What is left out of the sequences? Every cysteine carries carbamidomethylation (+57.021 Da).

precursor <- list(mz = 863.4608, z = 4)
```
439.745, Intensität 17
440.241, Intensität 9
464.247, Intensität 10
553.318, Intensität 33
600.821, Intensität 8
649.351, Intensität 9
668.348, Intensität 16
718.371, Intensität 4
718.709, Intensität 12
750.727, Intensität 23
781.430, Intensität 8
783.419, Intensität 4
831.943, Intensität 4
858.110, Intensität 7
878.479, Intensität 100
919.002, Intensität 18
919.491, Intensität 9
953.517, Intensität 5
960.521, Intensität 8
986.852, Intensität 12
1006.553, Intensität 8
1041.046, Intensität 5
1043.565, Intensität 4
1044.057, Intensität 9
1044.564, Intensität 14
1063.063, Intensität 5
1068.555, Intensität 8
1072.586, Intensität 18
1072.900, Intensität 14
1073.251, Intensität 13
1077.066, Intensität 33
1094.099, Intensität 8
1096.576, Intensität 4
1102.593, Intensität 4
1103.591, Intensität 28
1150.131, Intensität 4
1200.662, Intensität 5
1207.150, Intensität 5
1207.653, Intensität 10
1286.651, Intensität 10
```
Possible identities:
1. FSSGITGCVKNLVLHSARPGAPPPQPLDLQHR picked at isotope +1 (probable)
PTMs: only the fixed ones | From protein: Basement membrane-specific heparan sulfate proteoglycan core protein (HSPG2, P98160) | Observed mass: 3449.814 Da (M+1 peak)
Fragment matches: 878.479 is y7 | 1077.066 is b21++ | 553.318 is y4 | 1103.591 is y9 | 750.727 is b22+++ | 1072.586 is y30+++ | 919.002 is y17++ | 439.745 is y7++ | 668.348 is y5 | 1044.564 is y19++ isotope | 718.709 is b21+++ isotope | 986.852 is y27+++ | 1207.653 is y22++ isotope | 1286.651 is b25++ | 649.351 is y11++ | 1044.057 is y19++ | 440.241 is y3 | 781.430 is y6 | 1006.553 is y8 | 1068.555 is b21-NH3++ | 600.821 is y10++ | 858.110 is b25+++ | 1200.662 is y10 | 1207.150 is y22++ | 1043.565 is y29+++ | 718.371 is b21+++ | 1150.131 is y21++

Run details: In terms of species, the sample is from Homo sapiens. Experimental condition: material: urine; method: MStern blot, Q Exactive, 75 min gradient, DDA. Digestion: trypsin. Fragment ions were generated by HCD.